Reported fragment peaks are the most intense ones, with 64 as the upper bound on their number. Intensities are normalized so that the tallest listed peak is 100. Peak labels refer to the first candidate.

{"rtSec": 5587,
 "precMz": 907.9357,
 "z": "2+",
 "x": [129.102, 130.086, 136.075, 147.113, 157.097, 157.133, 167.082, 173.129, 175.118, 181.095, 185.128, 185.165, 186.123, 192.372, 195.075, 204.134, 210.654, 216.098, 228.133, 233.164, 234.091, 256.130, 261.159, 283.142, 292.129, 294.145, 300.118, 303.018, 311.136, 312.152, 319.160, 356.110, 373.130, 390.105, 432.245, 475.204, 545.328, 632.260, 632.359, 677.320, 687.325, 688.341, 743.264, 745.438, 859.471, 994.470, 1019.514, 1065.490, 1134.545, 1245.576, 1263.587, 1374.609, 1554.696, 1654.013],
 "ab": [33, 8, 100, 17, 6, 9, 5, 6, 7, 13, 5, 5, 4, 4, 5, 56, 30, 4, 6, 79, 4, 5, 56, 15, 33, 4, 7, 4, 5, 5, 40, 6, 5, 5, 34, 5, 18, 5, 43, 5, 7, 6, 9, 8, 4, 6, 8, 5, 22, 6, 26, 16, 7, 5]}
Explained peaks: y1-H2O (129.102); y1-NH3 (130.086); imm(Y) (136.075); y1 (147.113); y2-H2O (186.123); y2 (204.134); internal-NL (228.133); a2 (233.164); b2 (261.159); internal-FY-CO (283.142); internal-YQ (292.129); internal-FY (311.136); y3 (319.160); internal-QED (373.130); internal-DC[Carbamidomethyl]N (390.105); y4 (432.245); y5 (545.328); y6 (632.359); y12-H2O++ (687.325); y7 (745.438); y9 (1019.514); y10 (1134.545); y11-H2O (1245.576); y11 (1263.587); y12-NH3 (1374.609); y13 (1554.696)
Possible sequences: {"IFYQEDC[Carbamidomethyl]NLSLLDGK": "99%"}
Formula: C80H123N19O27S
Monoisotopic mass: 1813.8557 Da
Error: +0.7 ppm
Explained intensity: 78%
Cleavages seen: 11 of 14
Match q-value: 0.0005
Precursor neutral mass: 1813.857 Da
Order not shown by the fragments: I1-F2, Y3-Q4, C7-N8

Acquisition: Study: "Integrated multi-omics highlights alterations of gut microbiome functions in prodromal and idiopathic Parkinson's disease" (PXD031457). Sample conditions: organism: human gut metagenome; material: feces. Enzyme: trypsin. The spectra were recorded on Q Exactive HF.